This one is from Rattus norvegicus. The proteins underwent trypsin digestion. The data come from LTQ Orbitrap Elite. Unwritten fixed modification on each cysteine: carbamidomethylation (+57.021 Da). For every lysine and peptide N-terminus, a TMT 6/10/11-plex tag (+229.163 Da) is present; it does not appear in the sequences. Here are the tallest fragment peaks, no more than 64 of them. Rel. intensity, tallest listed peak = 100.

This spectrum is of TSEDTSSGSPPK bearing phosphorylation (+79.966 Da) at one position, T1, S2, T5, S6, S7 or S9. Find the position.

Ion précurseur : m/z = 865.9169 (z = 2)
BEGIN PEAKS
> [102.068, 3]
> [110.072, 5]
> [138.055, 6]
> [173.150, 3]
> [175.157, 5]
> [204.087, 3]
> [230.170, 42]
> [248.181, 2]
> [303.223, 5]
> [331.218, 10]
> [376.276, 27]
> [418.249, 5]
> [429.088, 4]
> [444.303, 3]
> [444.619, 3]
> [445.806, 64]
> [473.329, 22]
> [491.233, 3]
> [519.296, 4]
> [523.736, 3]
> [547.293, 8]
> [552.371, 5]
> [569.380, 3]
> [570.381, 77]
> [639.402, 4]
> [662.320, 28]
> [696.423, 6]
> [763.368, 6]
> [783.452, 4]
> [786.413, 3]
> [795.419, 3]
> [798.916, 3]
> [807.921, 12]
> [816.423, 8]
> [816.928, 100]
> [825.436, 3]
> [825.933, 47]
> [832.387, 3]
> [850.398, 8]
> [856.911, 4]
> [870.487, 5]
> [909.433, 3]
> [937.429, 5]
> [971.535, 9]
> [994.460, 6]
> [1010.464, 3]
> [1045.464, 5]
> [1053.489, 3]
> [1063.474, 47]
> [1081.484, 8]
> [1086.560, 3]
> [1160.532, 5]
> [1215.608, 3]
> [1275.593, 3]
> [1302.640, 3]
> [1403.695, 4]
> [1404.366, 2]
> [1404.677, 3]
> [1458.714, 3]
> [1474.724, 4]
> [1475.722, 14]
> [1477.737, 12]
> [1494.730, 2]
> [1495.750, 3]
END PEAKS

Site: S9. Peptide: TSEDTSSGS[+79.9663]PPK. Placement on S9 fits b_7 at 937.429 and b_8 at 994.460; placement on S7 does not. b_6 at 850.398, b_7 at 937.429 and b_8 at 994.460 can be matched with the modification on S9, but not with it on S6. S9 fits b_5 at 763.368, b_6 at 850.398 and b_8 at 994.460; the alternative, T5, fails to.

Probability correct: 99%
Interpreted peaks:
376.276 y_1
473.329 y_2
570.381 y_3
331.218 b_1
418.249 b_2
547.293 b_3
662.320 b_4
763.368 b_5
850.398 b_6
937.429 b_7
994.460 b_8
552.371 y_3-H2O
639.402 y_4-H3PO4
696.423 y_5-H3PO4
783.452 y_6-H3PO4
870.487 y_7-H3PO4
971.535 y_8-H3PO4
1086.560 y_9-H3PO4
1215.608 y_10-H3PO4
1302.640 y_11-H3PO4
832.387 b_6-H2O
1063.474 b_9-H3PO4
1160.532 b_10-H3PO4
303.223 a_1
519.296 a_3
909.433 a_7
816.928 parent-H3PO4²⁺
856.911 parent-H2O²⁺
230.170 intact tag